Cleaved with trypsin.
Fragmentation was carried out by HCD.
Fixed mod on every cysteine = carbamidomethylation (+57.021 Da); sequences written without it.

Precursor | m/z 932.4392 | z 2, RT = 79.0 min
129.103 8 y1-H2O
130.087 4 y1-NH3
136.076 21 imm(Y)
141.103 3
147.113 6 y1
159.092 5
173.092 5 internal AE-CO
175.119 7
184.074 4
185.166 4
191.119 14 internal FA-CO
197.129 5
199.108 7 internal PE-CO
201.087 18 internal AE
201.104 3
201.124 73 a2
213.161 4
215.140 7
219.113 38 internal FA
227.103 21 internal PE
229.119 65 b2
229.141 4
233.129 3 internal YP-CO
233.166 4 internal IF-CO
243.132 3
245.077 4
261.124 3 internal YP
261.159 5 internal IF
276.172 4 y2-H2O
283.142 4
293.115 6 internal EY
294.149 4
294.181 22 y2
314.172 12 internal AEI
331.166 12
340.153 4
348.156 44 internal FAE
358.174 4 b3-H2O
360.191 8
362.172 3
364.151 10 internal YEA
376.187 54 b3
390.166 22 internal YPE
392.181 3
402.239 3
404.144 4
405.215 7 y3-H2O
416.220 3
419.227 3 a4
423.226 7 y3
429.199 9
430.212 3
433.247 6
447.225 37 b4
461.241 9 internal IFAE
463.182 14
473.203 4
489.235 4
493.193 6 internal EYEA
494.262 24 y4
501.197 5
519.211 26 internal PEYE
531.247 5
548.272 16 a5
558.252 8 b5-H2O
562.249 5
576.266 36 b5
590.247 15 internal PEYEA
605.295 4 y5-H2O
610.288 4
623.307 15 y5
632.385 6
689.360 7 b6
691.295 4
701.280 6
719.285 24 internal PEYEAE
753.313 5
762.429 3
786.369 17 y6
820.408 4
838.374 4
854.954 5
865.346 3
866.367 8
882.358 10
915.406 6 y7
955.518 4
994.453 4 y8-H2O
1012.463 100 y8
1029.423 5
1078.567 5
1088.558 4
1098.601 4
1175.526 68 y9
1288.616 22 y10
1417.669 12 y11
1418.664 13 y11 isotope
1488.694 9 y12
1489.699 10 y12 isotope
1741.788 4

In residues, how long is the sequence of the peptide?
Number of residues: 15.

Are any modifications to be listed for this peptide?
No.

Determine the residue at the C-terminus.
K, that is, lysine.

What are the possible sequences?
DIFAEIYPEYEAEFK 0.99

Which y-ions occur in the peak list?
y1, y2, y3, y4, y5, y6, y7, y8, y9, y10, y11 and y12.